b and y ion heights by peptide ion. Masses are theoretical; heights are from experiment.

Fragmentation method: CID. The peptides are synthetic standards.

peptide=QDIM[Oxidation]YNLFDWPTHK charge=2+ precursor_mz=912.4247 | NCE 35
(1677.737 1) = b13
(1580.757 2) = y12
(1467.673 5) = y11
(1342.577 8) = b10
(1320.637 13) = y10
(1157.574 29) = y9
(1156.498 23) = b9
(1043.531 16) = y8
(1041.471 4) = b8
(930.447 30) = y7
(894.403 63) = b7
(848.395 9) = y13 2+
(839.372 9) = b13 2+
(790.882 21) = y12 2+
(783.378 25) = y6
(781.319 12) = b6
(734.340 8) = y11 2+
(668.352 100) = y5
(667.276 5) = b5
(660.822 2) = y10 2+
(579.291 1) = y9 2+
(522.269 3) = y8 2+
(504.212 4) = b4
(482.272 33) = y4
(465.727 1) = y7 2+
(385.219 4) = y3
(357.177 3) = b3
(284.172 3) = y2

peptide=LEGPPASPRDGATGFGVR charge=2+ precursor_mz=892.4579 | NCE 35
(1609.797 3) = b17
(1453.707 1) = b15
(1020.511 21) = b10
(879.432 3) = y9
(835.916 2) = y17 2+
(771.395 100) = y16 2+
(764.405 25) = y8
(749.383 1) = b8
(742.884 6) = y15 2+
(610.313 1) = y12 2+

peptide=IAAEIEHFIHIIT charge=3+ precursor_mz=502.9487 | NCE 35
(697.377 100) = y12 2+
(694.390 8) = b12 2+
(661.859 31) = y11 2+
(637.848 20) = b11 2+
(626.340 3) = y10 2+
(581.306 12) = b10 2+
(561.819 2) = y9 2+
(483.293 2) = y4
(185.128 3) = b2

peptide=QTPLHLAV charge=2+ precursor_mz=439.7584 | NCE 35
(761.430 16) = b7
(750.451 2) = y7
(690.393 10) = b6
(649.403 100) = y6
(577.309 5) = b5
(552.350 3) = y5
(381.219 83) = b7 2+
(375.729 2) = y7 2+
(345.700 8) = b6 2+
(327.166 3) = b3
(325.205 68) = y6 2+
(302.207 11) = y3
(230.114 36) = b2
(189.123 16) = y2

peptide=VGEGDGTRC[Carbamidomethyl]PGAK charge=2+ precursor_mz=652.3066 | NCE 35
(1204.537 1) = y12
(1157.500 25) = b12
(1147.516 2) = y11
(1086.463 8) = b11
(1029.442 2) = b10
(1018.473 10) = y10
(961.452 8) = y9
(932.389 16) = b9
(846.425 100) = y8
(789.404 7) = y7
(772.358 16) = b8
(688.356 7) = y6
(616.257 6) = b7
(602.772 35) = y12 2+
(579.254 13) = b12 2+
(574.262 29) = y11 2+
(543.735 2) = b11 2+
(532.255 10) = y5
(515.210 6) = b6
(509.740 42) = y10 2+
(481.230 10) = y9 2+
(466.698 2) = b9 2+
(458.188 37) = b5
(423.716 43) = y8 2+
(372.224 28) = y4
(286.140 3) = b3
(275.171 2) = y3
(218.150 3) = y2

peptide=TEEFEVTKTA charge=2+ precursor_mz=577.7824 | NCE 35
(1065.510 4) = b9
(964.462 89) = b8
(924.467 50) = y8
(836.367 41) = b7
(795.425 29) = y7
(735.320 36) = b6
(648.356 22) = y6
(636.251 14) = b5
(533.259 100) = b9 2+
(527.259 2) = y9 2+
(519.314 49) = y5
(507.209 14) = b4
(482.735 24) = b8 2+
(462.737 3) = y8 2+
(420.245 29) = y4
(360.140 15) = b3
(319.198 19) = y3
(231.098 27) = b2
(191.103 26) = y2

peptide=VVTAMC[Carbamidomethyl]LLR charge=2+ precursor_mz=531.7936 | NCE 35
(888.468 9) = b8
(864.443 100) = y7
(775.384 7) = b7
(763.395 15) = y6
(692.358 22) = y5
(662.300 2) = b6
(561.318 15) = y4
(502.269 8) = b5
(482.259 3) = y8 2+
(432.725 31) = y7 2+
(401.287 5) = y3
(371.229 4) = b4
(346.683 2) = y5 2+
(300.192 6) = b3
(288.203 9) = y2
(199.144 20) = b2
(175.119 5) = y1

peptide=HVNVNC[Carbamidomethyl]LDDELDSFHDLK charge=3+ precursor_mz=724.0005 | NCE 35
(1658.712 2) = b14
(1446.675 2) = y12
(1424.611 5) = b12
(1333.591 10) = y11
(1309.584 3) = b11
(1218.564 7) = y10
(1196.500 17) = b10
(1103.537 7) = y9
(1067.458 13) = b9
(1016.968 21) = y17 2+
(1012.444 23) = b17 2+
(974.494 21) = y8
(967.433 77) = y16 2+
(955.902 100) = b16 2+
(952.431 15) = b8
(910.412 6) = y15 2+
(898.389 16) = b15 2+
(861.410 55) = y7
(860.878 6) = y14 2+
(837.404 12) = b7
(829.859 1) = b14 2+
(803.856 4) = y13 2+
(756.325 3) = b13 2+
(746.383 18) = y6
(712.809 7) = b12 2+
(667.299 5) = y11 2+
(659.351 10) = y5
(655.296 5) = b11 2+
(609.786 13) = y10 2+
(598.754 6) = b10 2+
(564.289 11) = b5
(552.272 6) = y9 2+
(534.232 3) = b9 2+
(512.283 10) = y4
(487.751 9) = y8 2+
(476.719 2) = b8 2+
(450.246 9) = b4
(431.209 4) = y7 2+
(419.205 1) = b7 2+
(375.224 8) = y3
(373.695 8) = y6 2+
(362.663 7) = b6 2+
(351.178 4) = b3
(282.648 2) = b5 2+
(260.197 16) = y2
(237.135 8) = b2

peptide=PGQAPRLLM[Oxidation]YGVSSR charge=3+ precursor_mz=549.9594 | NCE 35
(980.535 2) = b9
(833.499 3) = b8
(815.372 4) = y7
(775.909 99) = y14 2+
(747.398 61) = y13 2+
(720.415 2) = b7
(693.864 2) = b13 2+
(683.369 75) = y12 2+
(668.336 14) = y6
(650.348 3) = b12 2+
(647.850 100) = y11 2+
(600.813 6) = b11 2+
(599.324 2) = y10 2+
(572.303 4) = b10 2+
(521.273 1) = y9 2+
(505.273 15) = y5
(490.771 14) = b9 2+
(448.251 6) = y4
(417.253 5) = b8 2+
(408.189 3) = y7 2+
(354.177 10) = b4
(349.183 6) = y3
(334.672 2) = y6 2+
(283.140 17) = b3

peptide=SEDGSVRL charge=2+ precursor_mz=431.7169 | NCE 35
(731.332 6) = b7
(646.352 100) = y6
(575.231 1) = b6
(531.325 21) = y5
(476.162 2) = b5
(474.303 6) = y4
(389.130 3) = b4
(388.201 3) = y7 2+
(387.271 9) = y3
(366.170 11) = b7 2+
(332.109 13) = b3
(288.203 7) = y2
(217.082 45) = b2
(132.102 1) = y1

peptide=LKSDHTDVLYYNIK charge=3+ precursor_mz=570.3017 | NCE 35
(1128.594 2) = y9
(1027.546 7) = y8
(1009.531 5) = b9
(912.519 15) = y7
(896.447 11) = b8
(813.451 41) = y6
(798.407 17) = y13 2+
(797.379 5) = b7
(781.896 7) = b13 2+
(734.359 100) = y12 2+
(725.354 27) = b12 2+
(700.366 79) = y5
(690.843 2) = y11 2+
(682.352 2) = b6
(668.333 4) = b11 2+
(633.330 7) = y10 2+
(586.801 17) = b10 2+
(581.304 6) = b5
(564.800 9) = y9 2+
(537.303 34) = y4
(505.269 42) = b9 2+
(456.763 2) = y7 2+
(448.727 34) = b8 2+
(444.245 1) = b4
(407.229 6) = y6 2+
(399.193 20) = b7 2+
(374.240 4) = y3
(350.687 6) = y5 2+
(341.680 4) = b6 2+
(260.197 1) = y2
(242.186 6) = b2

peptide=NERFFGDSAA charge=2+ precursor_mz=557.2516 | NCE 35
(953.411 7) = b8
(870.410 3) = y8
(866.379 9) = b7
(751.352 3) = b6
(714.309 2) = y7
(694.331 14) = b5
(567.241 3) = y6
(547.262 5) = b4
(512.728 100) = b9 2+
(477.209 17) = b8 2+
(433.693 3) = b7 2+
(420.173 6) = y5
(400.194 3) = b3
(248.124 2) = y3
(244.093 1) = b2

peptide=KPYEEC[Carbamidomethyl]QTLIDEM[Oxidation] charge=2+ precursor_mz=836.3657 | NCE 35
(1506.678 13) = b12
(1446.576 2) = y11
(1377.635 21) = b11
(1283.513 1) = y10
(1262.609 100) = b10
(1154.470 2) = y9
(1149.525 43) = b9
(1036.440 14) = b8
(1025.428 3) = y8
(935.393 12) = b7
(865.397 3) = y7
(807.334 7) = b6
(753.843 10) = b12 2+
(737.339 8) = y6
(689.321 8) = b11 2+
(647.304 5) = b5
(636.291 8) = y5
(631.808 2) = b10 2+
(575.266 1) = b9 2+
(523.207 18) = y4
(518.261 2) = b4
(410.123 27) = y3
(295.096 5) = y2